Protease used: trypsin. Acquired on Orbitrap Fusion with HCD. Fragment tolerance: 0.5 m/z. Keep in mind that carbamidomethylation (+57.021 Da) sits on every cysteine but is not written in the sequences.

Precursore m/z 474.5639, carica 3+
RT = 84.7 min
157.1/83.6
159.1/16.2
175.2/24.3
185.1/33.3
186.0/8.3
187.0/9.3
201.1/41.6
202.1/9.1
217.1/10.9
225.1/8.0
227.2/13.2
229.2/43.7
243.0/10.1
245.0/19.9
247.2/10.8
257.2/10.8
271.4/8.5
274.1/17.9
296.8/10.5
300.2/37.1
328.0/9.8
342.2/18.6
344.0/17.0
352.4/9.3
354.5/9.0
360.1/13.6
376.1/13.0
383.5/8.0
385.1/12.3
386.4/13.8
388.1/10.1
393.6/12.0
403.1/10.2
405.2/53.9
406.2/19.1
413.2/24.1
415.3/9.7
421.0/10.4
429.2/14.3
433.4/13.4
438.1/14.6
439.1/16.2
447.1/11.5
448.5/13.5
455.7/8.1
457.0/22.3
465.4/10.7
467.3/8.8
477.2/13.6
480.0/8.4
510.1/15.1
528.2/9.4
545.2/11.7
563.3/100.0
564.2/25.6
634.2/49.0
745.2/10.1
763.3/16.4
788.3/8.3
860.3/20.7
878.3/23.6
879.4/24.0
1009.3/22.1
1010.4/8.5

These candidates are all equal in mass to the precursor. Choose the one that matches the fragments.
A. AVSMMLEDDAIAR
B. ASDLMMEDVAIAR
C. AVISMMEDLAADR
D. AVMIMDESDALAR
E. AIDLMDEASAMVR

(E)
b and y ions matched in the spectrum: 2 for A, 3 for B, 3 for C, 4 for D and 12 for E.

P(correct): 99%
Fragment assignments:
* 563.3 = y5
* 157.1 = a2 or y1-H2O
* 405.2 = y3
* 634.2 = y6
* 300.2 = b3
* 185.1 = b2
* 564.2 = y5+i
* 175.2 = y1
* 413.2 = b4
* 878.3 = y8
* 1009.3 = y9
* 406.2 = y3+i
* 274.1 = y2
* 763.3 = y7
* 388.1 = y3-NH3
* 1010.4 = y9+i
* 788.3 = b7